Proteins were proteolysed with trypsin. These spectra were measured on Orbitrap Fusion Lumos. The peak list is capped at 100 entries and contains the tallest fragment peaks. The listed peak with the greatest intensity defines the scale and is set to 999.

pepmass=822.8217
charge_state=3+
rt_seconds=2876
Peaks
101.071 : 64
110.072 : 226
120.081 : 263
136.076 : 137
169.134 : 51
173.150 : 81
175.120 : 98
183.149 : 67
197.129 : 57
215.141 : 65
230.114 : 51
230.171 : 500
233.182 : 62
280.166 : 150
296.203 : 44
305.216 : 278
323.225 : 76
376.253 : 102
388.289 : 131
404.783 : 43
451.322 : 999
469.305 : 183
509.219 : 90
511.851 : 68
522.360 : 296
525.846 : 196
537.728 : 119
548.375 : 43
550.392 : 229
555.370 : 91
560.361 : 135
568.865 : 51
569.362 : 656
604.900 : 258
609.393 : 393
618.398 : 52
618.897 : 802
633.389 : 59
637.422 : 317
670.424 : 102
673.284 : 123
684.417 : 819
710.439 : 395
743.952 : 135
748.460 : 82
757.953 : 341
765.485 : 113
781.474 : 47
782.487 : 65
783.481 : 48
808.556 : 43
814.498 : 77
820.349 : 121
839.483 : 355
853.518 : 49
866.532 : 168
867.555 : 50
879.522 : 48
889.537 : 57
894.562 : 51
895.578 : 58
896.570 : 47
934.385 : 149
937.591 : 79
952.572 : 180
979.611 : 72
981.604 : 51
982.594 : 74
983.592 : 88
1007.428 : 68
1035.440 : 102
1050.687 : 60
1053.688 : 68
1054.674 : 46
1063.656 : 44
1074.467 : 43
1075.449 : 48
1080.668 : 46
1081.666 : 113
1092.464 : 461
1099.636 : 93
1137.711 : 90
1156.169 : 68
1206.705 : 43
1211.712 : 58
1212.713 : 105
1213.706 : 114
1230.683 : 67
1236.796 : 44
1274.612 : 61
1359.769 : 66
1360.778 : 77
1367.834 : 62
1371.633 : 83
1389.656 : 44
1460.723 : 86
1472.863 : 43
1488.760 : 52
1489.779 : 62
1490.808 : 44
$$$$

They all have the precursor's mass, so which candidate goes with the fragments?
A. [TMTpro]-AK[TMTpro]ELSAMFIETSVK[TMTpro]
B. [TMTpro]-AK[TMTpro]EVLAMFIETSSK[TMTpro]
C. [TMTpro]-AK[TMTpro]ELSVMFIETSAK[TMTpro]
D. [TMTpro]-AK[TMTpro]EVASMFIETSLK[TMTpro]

C ([TMTpro]-AK[TMTpro]ELSVMFIETSAK[TMTpro]). The b and y ion matches total 12 for A, 6 for B, 23 for C and 8 for D.

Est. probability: 0.99
Peak annotations: y(1) (451.322), b(7)++ (684.417), b(6)++ (618.897), b(5)++ (569.362), y(4) (710.439), y(3) (609.393), y(5) (839.483), b(8)++ (757.953), y(2) (522.360), tag ion (305.216), F immonium (120.081), b(4)++ (525.846), b(3)++ (469.305), y(6) (952.572), b(5)-H2O++ (560.361), b(1) (376.253), y(7) (1099.636), b(5) (1137.711), b(3) (937.591), b(9)++ (814.498), y(8) (1230.683), b(7) (1367.834), b(4) (1050.687), b(6) (1236.796), b(2) (808.556), b(2)++ (404.783)